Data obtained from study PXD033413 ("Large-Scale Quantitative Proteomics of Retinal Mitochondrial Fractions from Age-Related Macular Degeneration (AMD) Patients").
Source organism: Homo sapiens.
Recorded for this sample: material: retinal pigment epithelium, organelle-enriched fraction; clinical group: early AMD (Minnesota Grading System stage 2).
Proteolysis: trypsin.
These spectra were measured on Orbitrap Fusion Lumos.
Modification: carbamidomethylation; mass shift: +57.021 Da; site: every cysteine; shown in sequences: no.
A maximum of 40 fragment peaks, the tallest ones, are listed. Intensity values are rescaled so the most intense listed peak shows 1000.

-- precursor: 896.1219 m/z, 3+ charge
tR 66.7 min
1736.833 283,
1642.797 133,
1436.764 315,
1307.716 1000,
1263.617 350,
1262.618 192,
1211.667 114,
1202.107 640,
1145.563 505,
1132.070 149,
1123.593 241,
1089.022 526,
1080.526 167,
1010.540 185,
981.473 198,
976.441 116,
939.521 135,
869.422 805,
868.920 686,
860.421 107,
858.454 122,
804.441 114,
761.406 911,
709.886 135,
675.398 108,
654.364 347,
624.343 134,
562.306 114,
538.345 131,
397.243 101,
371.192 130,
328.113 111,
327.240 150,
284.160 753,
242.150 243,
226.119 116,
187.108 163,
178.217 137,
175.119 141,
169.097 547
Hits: {"GLARPEHPPPAPTGQDDPQSQLLPAP": "fairly high"}
Chemical formula: C118H184N34O38 | Monoisotopic mass: 2685.3511 Da | Precursor mass error: -2.7 ppm | Cleavages seen: 11 of 25 | From protein: Endosomal/lysosomal proton channel TMEM175 (TMEM175, Q9BSA9) | Protein positions: 478-503 | Cleavage: one end was not made by the enzyme | Stretches of unproven order: G1-A3, R4-E6, P9-A11, P12-D17, P18-Q19, S20-Q21, A25-P26
What each peak is:
1736.833 283 b17,
1642.797 133 ?,
1436.764 315 ?,
1307.716 1000 ?,
1263.617 350 ?,
1262.618 192 ?,
1211.667 114 ?,
1202.107 640 b23^2,
1145.563 505 b22^2,
1132.070 149 ?,
1123.593 241 b11,
1089.022 526 b21^2,
1080.526 167 ?,
1010.540 185 ?,
981.473 198 b19^2,
976.441 116 ?,
939.521 135 ?,
869.422 805 b17^2+i,
868.920 686 b17^2,
860.421 107 ?,
858.454 122 b8,
804.441 114 ?,
761.406 911 b7,
709.886 135 ?,
675.398 108 ?,
654.364 347 ?,
624.343 134 b6,
562.306 114 b11^2,
538.345 131 ?,
397.243 101 y4,
371.192 130 ?,
328.113 111 internal-DDP,
327.240 150 ?,
284.160 753 y3,
242.150 243 b3,
226.119 116 internal-PQ,
187.108 163 y2,
178.217 137 ?,
175.119 141 ?,
169.097 547 y2-H2O